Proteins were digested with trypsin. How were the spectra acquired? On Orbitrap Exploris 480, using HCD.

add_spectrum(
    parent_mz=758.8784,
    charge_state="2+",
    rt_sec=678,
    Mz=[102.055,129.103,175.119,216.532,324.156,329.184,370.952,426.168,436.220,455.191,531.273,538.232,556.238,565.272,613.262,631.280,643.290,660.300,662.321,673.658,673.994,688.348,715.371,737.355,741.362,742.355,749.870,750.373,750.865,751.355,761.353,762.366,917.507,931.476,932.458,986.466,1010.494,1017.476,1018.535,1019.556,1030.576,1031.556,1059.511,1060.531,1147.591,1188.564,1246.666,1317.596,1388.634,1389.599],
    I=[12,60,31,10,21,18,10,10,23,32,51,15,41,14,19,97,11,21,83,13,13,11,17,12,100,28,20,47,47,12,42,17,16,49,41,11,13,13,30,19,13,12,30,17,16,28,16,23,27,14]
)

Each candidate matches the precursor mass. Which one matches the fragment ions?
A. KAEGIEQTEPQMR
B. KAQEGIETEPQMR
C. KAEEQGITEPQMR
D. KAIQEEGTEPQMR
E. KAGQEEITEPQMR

C: KAEEQGITEPQMR. Totals of matched b and y ions: 8 for A, 6 for B, 10 for C, 6 for D and 6 for E.

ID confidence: near certain
Annotated peaks: 102.055 -> imm. E | 175.119 -> y1 | 329.184 -> b3 | 531.273 -> y4 | 643.290 -> y5-17 | 660.300 -> y5 | 749.870 -> p-18^2+ | 750.373 -> p-17^2+ | 761.353 -> y6 | 931.476 -> y8 | 986.466 -> b9 | 1059.511 -> y9 | 1188.564 -> y10 | 1317.596 -> y11 | 1388.634 -> y12